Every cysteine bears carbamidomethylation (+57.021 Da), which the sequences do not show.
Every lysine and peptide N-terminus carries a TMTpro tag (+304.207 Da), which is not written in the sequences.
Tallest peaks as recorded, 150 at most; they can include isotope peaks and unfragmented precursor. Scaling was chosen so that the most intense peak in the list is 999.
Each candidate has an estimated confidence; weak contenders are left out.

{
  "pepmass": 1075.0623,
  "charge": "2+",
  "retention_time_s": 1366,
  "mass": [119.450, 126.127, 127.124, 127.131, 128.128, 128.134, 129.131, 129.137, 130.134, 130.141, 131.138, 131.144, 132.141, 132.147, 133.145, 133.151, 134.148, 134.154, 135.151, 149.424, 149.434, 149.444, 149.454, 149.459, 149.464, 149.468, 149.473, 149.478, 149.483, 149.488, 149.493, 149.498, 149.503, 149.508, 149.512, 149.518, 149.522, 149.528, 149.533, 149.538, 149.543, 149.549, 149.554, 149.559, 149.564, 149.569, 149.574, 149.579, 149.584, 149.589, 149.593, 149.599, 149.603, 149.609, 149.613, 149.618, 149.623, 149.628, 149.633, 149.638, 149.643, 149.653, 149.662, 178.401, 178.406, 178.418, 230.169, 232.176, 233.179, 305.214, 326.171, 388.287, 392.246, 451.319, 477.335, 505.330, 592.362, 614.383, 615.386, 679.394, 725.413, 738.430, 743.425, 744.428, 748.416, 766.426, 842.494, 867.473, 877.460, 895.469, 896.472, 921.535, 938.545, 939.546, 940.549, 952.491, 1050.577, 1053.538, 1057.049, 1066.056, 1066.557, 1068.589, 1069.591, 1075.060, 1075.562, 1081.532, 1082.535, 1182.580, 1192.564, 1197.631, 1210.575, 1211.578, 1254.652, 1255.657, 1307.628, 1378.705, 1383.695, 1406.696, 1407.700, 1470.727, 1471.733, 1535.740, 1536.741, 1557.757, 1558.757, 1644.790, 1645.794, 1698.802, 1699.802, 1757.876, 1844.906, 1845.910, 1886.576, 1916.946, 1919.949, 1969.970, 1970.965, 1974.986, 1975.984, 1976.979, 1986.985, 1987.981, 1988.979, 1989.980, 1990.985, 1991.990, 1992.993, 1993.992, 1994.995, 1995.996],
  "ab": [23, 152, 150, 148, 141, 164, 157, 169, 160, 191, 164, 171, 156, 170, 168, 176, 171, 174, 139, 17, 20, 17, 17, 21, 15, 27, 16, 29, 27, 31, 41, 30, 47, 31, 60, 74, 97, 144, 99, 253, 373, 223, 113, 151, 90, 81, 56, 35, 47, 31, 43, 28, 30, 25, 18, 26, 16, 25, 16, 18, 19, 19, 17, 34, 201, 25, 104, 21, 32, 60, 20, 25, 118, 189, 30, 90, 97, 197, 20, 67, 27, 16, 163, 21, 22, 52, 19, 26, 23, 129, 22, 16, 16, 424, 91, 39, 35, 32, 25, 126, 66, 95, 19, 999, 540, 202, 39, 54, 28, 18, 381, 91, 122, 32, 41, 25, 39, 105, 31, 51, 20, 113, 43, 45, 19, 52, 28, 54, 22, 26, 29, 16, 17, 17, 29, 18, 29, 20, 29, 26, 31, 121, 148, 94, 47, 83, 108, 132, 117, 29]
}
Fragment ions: 1075.060 [prec++]; 1075.562 [prec++ M+1]; 939.546 [y5]; 1210.575 [b9]; 1081.532 [b8]; 614.383 [y2]; 130.141 [reporter ion]; 451.319 [y1]; 133.151 [reporter ion]; 134.154 [reporter ion]; 134.148 [reporter ion]; 131.144 [reporter ion]; 132.147 [reporter ion]; 129.137 [reporter ion]; 133.145 [reporter ion]; 128.134 [reporter ion]; 131.138 [reporter ion]; 743.425 [y3]; 130.134 [reporter ion]; 129.131 [reporter ion]; 132.141 [reporter ion]; 126.127 [reporter ion]; 127.124 [reporter ion]; 127.131 [reporter ion]; 128.128 [reporter ion]; 135.151 [reporter ion]; 895.469 [b6]; 1066.056 [prec-H2O++]; 1254.652 [y8]; 392.246 [b1]; 1535.740 [b12]; 1406.696 [b11]; 592.362 [b3]; 1068.589 [y6]; 940.549 [y5 M+1]; 1211.578 [b9 M+1]; 505.330 [b2]; 679.394 [b4]; 1066.557 [prec-H2O++ M+1]; 305.214 [whole tag]; 1698.802 [b13]; 1182.580 [a9]; 1644.790 [y12]; 766.426 [b5]; 1470.727 [y10]; 1557.757 [y11]; 1536.741 [b12 M+1]; 1307.628 [b10]; 1082.535 [b8 M+1]; 1383.695 [y9]; 952.491 [b7]; 1050.577 [y6-H2O]; 1053.538 [a8]; 1255.657 [y8 M+1]; 1407.700 [b11 M+1]; 477.335 [a2]; 1192.564 [b9-H2O]; 1645.794 [y12 M+1]; 725.413 [y3-H2O]; 1757.876 [y13]; 867.473 [a6]; 1378.705 [a11]; 877.460 [b6-H2O]; 748.416 [b5-H2O]; 1699.802 [b13 M+1]; 896.472 [b6 M+1]; 744.428 [y3 M+1]; 615.386 [y2 M+1]; 1471.733 [y10 M+1]; 326.171 [internal EPV]; 842.494 [y4]; 1069.591 [y6 M+1]; 1558.757 [y11 M+1]; 1197.631 [y7]; 921.535 [y5-H2O]; 738.430 [a5]
Plausible peptides:
1) SLSSSEGEEPVEYK (near certain)
PTMs: only the fixed ones | Chemical formula: C81[13C]14H151N17[15N]4O34 | Theoretical neutral mass: 2148.1083 Da | Protein: Integrin alpha-5 (ITGA5, P08648) | Measured neutral mass: 2148.110 Da | Stretches of unproven order: none

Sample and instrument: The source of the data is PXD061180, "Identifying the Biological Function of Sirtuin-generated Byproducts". The sample originates from Homo sapiens. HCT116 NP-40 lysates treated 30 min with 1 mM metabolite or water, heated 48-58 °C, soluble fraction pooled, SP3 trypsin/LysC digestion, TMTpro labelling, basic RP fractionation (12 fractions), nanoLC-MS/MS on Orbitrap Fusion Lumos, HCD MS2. Sample details: strain: HCT116; material: cell lysate; extract: soluble fraction after 48-58 °C heat gradient; multiplexed treatments: water control, O-acetyl-ADP-ribose, ADP-ribose, nicotinamide, NAD, AMP (1 mM each). The sample was digested using trypsin. Instrument: Orbitrap Fusion Lumos; fragmentation: HCD.